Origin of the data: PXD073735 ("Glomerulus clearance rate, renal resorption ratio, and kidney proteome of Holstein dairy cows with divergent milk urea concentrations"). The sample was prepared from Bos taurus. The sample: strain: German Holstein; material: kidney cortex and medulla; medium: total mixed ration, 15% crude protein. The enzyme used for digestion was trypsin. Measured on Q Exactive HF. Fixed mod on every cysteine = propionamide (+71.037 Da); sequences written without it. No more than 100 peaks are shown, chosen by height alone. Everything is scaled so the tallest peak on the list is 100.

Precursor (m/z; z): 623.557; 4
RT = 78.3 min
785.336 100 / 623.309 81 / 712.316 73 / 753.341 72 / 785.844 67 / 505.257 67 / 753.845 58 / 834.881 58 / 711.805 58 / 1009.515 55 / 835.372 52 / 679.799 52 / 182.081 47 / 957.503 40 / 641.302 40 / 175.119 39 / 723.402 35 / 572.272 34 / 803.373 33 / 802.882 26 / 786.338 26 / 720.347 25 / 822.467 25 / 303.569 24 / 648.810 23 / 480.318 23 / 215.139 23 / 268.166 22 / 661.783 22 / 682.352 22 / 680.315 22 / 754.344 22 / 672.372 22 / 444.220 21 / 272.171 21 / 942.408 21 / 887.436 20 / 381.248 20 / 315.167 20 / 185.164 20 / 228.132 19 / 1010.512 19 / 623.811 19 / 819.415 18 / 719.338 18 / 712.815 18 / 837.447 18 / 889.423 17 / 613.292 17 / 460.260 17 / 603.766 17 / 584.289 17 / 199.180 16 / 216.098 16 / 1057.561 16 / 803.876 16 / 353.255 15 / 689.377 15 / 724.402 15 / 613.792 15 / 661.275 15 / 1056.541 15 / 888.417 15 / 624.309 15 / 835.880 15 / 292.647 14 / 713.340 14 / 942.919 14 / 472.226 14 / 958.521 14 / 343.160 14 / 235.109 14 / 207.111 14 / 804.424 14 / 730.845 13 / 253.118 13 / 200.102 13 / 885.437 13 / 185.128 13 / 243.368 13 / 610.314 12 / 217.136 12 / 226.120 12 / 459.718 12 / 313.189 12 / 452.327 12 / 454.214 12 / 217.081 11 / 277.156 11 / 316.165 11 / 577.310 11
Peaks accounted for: 505.26: y8++, 1009.52: y8, 175.12: y1, 720.35: b6, 648.81: y11++, 682.35: y5, 887.44: b8-NH3, 315.17: b3, 1010.51: y8 M+1, 613.29: y10++, 216.10: b2, 613.79: y10++ M+1
Proposed peptides: {"TNVLYELAQYASEPTEHEQLR": 0.90}
PTMs: none
Elemental formula: C109H167N29O38
Share of listed intensity explained: 15%
Bond coverage: 8 of 20
From protein: NADPH--cytochrome P450 reductase (POR, Q3SYT8)
Species: Bos taurus
Neutral mass: 2490.199 Da
Residues whose order the peaks leave open: T1-N2, L4-E6, L7-Y10, S12-E13, P14-E16, H17-L20
Another precursor seems to contribute: GPLLVQDVVFTDEM(ox)AHFDRER [z=4] - 268.17: b3, 381.25: b4, 460.26: y3, 480.32: b5, 723.40: b7, 822.47: b8